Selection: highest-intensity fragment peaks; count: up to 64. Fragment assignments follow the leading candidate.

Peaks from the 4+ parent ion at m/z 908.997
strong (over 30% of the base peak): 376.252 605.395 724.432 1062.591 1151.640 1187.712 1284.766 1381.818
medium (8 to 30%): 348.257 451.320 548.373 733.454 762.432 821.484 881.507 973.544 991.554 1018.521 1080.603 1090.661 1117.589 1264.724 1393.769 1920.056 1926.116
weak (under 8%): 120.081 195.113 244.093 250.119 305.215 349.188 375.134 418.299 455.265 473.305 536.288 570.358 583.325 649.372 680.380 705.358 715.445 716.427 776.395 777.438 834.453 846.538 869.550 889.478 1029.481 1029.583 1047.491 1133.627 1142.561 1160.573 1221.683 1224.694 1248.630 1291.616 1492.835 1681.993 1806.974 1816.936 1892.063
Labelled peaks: y1 at 451.320 | y2 at 548.373 | y3 at 605.395 | y4 at 733.454 | y5 at 846.538 | y7 at 1090.661 | y8 at 1187.712 | y9 at 1284.766 | y10 at 1381.818 | b1 at 376.252 | b2 at 473.305 | b3 at 570.358 | b5 at 724.432 | b6 at 821.484 | b9 at 1080.603 | b10 at 1151.640 | b11 at 1264.724 | b12 at 1393.769 | b13 at 1492.835 | y4-H2O at 715.445 | y4-NH3 at 716.427 | b8-H2O at 991.554 | b9-H2O at 1062.591 | b10-H2O at 1133.627 | a1 at 348.257 | int(PP) at 195.113 | int(QD) at 244.093 | int(PPPG) at 349.188 | int(MQD) at 375.134 | int(PPFI) at 455.265 | int(PPPPF) at 536.288 | int(PPFIQ) at 583.325 | int(PPPPFI) at 649.372 | int(PPPFIQ) at 680.380 | imm F at 120.081 | cleaved tag at 305.215
Candidate peptides: {"[+304.2071]-APPPGPSTAALEVMQDLSANPPPPFIQGPK[+304.2071]": "99%"}
Intensity explained: 77%; Bonds covered: 19 of 29; From protein: Adiponectin i (C1ql2, A0A9K3Y724); Protein's organism: Rattus norvegicus; Order not shown by the fragments: P4-G5, S7-A9, M14-N20, P24-F25

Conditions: The sample was taken from Rattus norvegicus. Proteolysis: trypsin. Mass spectrometer used: Q Exactive HF.